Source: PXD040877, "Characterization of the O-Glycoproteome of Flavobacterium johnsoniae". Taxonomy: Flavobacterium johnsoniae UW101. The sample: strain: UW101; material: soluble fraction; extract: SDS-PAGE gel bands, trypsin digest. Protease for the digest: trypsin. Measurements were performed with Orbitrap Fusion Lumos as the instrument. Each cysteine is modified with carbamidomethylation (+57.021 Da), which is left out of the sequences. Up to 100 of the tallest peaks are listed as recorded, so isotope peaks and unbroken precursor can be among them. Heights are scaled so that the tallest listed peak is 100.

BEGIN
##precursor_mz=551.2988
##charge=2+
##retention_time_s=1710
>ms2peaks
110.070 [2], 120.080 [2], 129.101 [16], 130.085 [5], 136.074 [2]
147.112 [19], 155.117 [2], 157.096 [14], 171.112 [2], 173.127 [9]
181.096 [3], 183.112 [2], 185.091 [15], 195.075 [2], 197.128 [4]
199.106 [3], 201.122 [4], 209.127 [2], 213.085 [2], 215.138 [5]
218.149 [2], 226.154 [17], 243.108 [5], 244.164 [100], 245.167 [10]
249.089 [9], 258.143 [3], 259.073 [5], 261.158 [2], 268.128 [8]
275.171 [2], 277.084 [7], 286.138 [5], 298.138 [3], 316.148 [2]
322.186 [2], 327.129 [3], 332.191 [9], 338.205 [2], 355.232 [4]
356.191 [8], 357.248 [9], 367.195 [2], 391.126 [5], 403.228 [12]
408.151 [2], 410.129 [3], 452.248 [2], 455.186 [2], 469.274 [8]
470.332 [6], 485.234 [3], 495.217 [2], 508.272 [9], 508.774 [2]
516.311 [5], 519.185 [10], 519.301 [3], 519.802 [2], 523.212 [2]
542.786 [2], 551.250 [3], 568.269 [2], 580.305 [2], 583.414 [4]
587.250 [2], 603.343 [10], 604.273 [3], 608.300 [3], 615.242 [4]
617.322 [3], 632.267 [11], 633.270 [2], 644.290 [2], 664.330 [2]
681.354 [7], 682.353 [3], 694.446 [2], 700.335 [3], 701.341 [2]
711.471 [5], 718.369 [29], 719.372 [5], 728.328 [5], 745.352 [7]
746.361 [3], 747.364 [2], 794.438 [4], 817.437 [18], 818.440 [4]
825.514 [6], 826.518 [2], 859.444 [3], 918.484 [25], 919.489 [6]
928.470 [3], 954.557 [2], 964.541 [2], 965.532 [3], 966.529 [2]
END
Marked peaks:
129.101  y1-H2O
130.085  y1-NH3
147.112  y1
213.085  b2-CH4SO
226.154  y2-H2O
244.164  y2
245.167  y2 iso1
249.089  a2
259.073  b2-H2O
277.084  b2
327.129  b3-CH4SO
355.232  int(QIL)
356.191  int(NQI)
357.248  y3
391.126  b3
455.186  b4-CH4SO
469.274  int(NQIL)
470.332  y4
485.234  int(ENQI)
519.185  b4
519.301  p-CH4SO++
519.802  p-CH4SO++ iso1
542.786  p-NH3++
568.269  b5-CH4SO
583.414  y5
604.273  a5
615.242  b5-NH3
632.267  b5
633.270  b5 iso1
681.354  b6-CH4SO
682.353  b6-CH4SO iso1
694.446  y6-NH3
711.471  y6
728.328  b6-NH3
745.352  b6
746.361  b6 iso1
747.364  b6 iso2
794.438  b7-CH4SO
825.514  y7
826.518  y7 iso1
954.557  y8
Peptide: M(ox)ENQILIPK (0.99)
Formula: C48H84N12O15S; Share of listed intensity explained: 53%; Cleavages seen: 8 of 8